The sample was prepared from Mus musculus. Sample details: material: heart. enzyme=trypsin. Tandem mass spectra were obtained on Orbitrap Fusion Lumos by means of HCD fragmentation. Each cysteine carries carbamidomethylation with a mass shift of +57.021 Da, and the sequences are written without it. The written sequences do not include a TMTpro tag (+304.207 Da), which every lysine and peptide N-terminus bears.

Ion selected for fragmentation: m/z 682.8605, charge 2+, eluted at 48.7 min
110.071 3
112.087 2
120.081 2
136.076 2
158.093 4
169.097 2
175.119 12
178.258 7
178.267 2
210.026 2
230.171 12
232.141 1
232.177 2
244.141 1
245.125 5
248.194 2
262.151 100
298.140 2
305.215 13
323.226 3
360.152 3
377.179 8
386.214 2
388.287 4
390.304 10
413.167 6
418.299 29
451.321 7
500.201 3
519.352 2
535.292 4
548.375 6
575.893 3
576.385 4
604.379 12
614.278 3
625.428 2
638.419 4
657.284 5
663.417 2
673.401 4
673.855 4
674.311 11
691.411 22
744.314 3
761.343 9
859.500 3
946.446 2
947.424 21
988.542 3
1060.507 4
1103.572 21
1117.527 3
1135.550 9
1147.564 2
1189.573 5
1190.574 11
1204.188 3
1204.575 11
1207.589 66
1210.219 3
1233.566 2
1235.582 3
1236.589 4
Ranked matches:
* LWSPAEDSR, 99%
Molecular formula: C54[13C]7H94N14[15N]2O19; Bond coverage: 7 of 8; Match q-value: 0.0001; Protein match: ADAMTS-like 5 (Adamtsl5, D3Z689); Observed mass: 1363.706 Da; Order not fixed by the main ion series: P4-A5
Fragment matches:
| m/z | ion |
|---|---|
| 262.151 | y2 |
| 418.299 | b1 |
| 691.411 | b3 |
| 947.424 | y8 |
| 1103.572 | b7 |
| 305.215 | whole tag |
| 604.379 | b2 |
| 175.119 | y1 |
| 674.311 | y6 |
| 390.304 | a1 |
| 761.343 | y7 |
| 377.179 | y3 |
| 413.167 | internal-PAED |
| 657.284 | y6-NH3 |
| 245.125 | y2-NH3 |
| 673.855 | precursor-H2O 2+ |
| 158.093 | y1-NH3 |
| 576.385 | a2 |
| 673.401 | b3-H2O |
| 988.542 | b6 |
| 360.152 | y3-NH3 |
| 859.500 | b5 |
| 500.201 | internal-PAEDS |
| 744.314 | y7-NH3 |
| 298.140 | internal-PAE |
| 169.097 | internal-PA |
| 663.417 | a3 |
| 112.087 | R-NH3 immonium |
| 244.141 | y2-H2O |